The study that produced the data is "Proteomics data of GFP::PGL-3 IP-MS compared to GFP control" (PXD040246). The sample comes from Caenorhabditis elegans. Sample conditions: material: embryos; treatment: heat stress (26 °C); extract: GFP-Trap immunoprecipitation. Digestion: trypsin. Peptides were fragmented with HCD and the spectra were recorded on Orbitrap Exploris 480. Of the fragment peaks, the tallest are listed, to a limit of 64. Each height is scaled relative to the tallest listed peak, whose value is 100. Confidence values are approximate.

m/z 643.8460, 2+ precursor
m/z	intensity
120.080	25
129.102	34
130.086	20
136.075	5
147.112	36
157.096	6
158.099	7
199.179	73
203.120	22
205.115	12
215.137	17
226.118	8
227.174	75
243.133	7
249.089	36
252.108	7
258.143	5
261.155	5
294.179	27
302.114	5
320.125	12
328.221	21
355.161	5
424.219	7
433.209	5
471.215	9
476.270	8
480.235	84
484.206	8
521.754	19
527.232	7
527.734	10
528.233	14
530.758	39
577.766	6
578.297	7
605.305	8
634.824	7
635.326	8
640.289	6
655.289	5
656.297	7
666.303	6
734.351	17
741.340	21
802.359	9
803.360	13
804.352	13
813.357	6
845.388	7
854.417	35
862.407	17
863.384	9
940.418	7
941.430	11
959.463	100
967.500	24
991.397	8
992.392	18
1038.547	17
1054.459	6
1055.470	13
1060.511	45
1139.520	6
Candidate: LLTPQEESIEK
Reliability: confident
Modified residues: none; Monoisotopic mass: 1285.6765 Da; Mass error: +0.7 ppm; Matched intensity: 58%; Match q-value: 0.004; Measured neutral mass: 1285.677 Da; Termini: one end was not made by the enzyme; Order not shown by the fragments: S8-E10
Ion assignments: 147.112 is y1; 476.270 is y4; 605.305 is y5; 734.351 is y6; 862.407 is y7; 959.463 is y8; 480.235 is y8^2; 1060.511 is y9; 530.758 is y9^2; 227.174 is b2; 328.221 is b3; 129.102 is y1-18; 130.086 is y1-17; 258.143 is y2-18; 845.388 is y7-17; 521.754 is y9-18^2; 578.297 is y10-18^2; 199.179 is a2; 635.326 is precursor-17^2; 215.137 is int. LT; 226.118 is int. PQ; 243.133 is int. IE; 355.161 is int. PQE